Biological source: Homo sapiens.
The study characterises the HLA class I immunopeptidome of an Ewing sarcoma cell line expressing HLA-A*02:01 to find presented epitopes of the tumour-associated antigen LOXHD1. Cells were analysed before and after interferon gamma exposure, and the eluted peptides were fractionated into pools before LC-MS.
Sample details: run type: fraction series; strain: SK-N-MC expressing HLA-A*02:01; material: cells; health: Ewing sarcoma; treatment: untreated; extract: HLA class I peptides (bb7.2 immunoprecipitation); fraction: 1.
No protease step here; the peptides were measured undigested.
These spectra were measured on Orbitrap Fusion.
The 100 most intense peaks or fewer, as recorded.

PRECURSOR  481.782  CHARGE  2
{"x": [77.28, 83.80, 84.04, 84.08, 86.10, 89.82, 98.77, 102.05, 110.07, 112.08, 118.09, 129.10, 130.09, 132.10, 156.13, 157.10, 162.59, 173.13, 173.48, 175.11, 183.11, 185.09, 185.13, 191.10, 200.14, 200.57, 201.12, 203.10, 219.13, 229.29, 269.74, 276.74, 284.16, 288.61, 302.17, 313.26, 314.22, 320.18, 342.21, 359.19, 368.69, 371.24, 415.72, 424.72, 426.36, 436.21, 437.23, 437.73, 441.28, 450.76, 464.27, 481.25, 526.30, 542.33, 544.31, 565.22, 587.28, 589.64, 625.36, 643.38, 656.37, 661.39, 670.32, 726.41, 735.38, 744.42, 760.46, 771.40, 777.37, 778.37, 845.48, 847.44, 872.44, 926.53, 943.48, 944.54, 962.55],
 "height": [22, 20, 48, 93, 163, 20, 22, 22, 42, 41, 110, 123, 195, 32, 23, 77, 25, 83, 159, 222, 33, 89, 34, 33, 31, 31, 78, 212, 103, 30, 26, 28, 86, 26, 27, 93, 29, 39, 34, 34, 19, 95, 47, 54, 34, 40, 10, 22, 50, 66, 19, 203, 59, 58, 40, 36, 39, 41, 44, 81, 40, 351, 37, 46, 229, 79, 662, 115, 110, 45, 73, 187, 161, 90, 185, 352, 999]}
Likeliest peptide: TTVGKGVTTV (prob. 99%)
PTMs: none
Share of listed intensity explained: 48%
Bond coverage: 7 of 9
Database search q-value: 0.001
Protein match: E3 ubiquitin-protein ligase MYCBP2 (MYCBP2, O75592)
Observed mass: 961.549 Da
Residues whose order the peaks leave open: K5-G6
Ions assigned:
y1	118.09
y2	219.13
y3	320.18
y7	661.39
y8	760.46
b2	203.10
b3	302.17
b4	359.19
b6	544.31
b7	643.38
b8	744.42
b9	845.48
y2-H2O	201.12
b2-H2O	185.09
b3-H2O	284.16
b6-H2O	526.30
b7-H2O	625.36
b8-H2O	726.41
a2	175.11
precursor	962.55
VGKG internal	342.21
imm K-NH3	84.08